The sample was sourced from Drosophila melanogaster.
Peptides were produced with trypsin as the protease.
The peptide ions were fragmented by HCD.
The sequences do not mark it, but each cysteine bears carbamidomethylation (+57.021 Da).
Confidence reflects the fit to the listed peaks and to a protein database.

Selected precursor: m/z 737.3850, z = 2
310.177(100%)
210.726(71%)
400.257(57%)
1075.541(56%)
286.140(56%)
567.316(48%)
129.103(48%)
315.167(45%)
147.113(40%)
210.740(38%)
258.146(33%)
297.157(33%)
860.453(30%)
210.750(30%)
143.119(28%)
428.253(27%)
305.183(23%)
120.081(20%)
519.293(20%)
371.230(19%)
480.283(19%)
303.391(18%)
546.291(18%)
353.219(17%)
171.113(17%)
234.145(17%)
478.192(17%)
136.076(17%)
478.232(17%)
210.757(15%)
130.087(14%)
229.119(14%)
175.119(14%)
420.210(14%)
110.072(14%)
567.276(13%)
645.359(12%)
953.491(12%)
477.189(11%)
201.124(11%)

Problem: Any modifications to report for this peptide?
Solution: The answer is no.

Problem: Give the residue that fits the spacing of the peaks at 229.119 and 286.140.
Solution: Spacing 57.021 -> glycine (G), residue mass 57.021.

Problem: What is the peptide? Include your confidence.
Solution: {"IDGISQSQVQEAAK": "near certain"}

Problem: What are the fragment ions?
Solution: 129.103: y1-H2O, 130.087: y1-NH3, 147.113: y1, 201.124: a2, 229.119: b2, 258.146: a3, 286.140: b3, 297.157: SQV-H2O internal, 315.167: SQV internal, 546.291: y5, 645.359: y6, 860.453: y8, 1075.541: y10

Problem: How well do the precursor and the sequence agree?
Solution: From the calculated m/z, 737.3808, an error of +5.7 ppm follows.

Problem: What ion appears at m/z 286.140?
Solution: At m/z 286.140 the ion is b3, which denotes the first 3 residues (IDG), charge 1+.